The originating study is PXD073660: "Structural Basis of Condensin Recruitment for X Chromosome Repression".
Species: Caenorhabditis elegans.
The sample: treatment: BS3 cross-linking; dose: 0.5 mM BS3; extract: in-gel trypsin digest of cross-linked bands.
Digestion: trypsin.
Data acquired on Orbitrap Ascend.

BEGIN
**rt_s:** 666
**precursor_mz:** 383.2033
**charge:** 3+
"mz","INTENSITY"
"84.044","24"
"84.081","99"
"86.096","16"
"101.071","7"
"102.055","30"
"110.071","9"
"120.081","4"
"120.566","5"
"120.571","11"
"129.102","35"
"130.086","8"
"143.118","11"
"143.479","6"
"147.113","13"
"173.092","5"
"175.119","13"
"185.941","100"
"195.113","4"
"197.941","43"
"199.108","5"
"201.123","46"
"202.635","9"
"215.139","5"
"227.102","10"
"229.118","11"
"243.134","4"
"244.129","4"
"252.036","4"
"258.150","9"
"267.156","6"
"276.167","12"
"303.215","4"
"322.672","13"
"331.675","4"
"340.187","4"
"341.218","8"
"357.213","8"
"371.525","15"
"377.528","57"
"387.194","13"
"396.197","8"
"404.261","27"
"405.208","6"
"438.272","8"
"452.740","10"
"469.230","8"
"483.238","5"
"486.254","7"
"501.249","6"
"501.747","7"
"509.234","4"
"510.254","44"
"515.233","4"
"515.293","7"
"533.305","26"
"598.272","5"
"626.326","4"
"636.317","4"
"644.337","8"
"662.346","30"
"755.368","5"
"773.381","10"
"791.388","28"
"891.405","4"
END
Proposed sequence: KDLEEETRK, probability 99%
Formula: C47H82N14O19
Explained intensity: 69%
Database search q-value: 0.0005
Source protein: Condensin complex subunit capg-1 (capg-1, G5EFJ4)
Taxon: Caenorhabditis elegans
Neutral mass: 1146.588 Da
Order taken from the database: none
Identified fragments: 84.044 imm(E-H2O) | 84.081 imm(K-NH3) | 86.096 imm(L/I) | 102.055 imm(E) | 129.102 y1-H2O | 130.086 y1-NH3 | 147.113 y1 | 201.123 internal DL-CO | 202.635 y3 2+ | 215.139 internal LE-CO | 227.102 b2-NH3 | 229.118 internal DL | 243.134 internal LE | 244.129 b2 | 258.150 y4-H2O 2+ | 267.156 y4 2+ | 303.215 y2 | 322.672 y5-H2O 2+ | 331.675 y5 2+ | 340.187 b3-NH3 | 357.213 b3 | 377.528 parent-NH3 3+ | 387.194 y6-H2O 2+ | 396.197 y6 2+ | 404.261 y3 | 452.740 y7 2+ | 469.230 b4-NH3 | 486.254 b4 | 501.249 b8 2+ | 501.747 b8 2+ iso1 | 510.254 y8 2+ | 515.293 y4-H2O | 533.305 y4 | 598.272 b5-NH3 | 644.337 y5-H2O | 662.346 y5 | 773.381 y6-H2O | 791.388 y6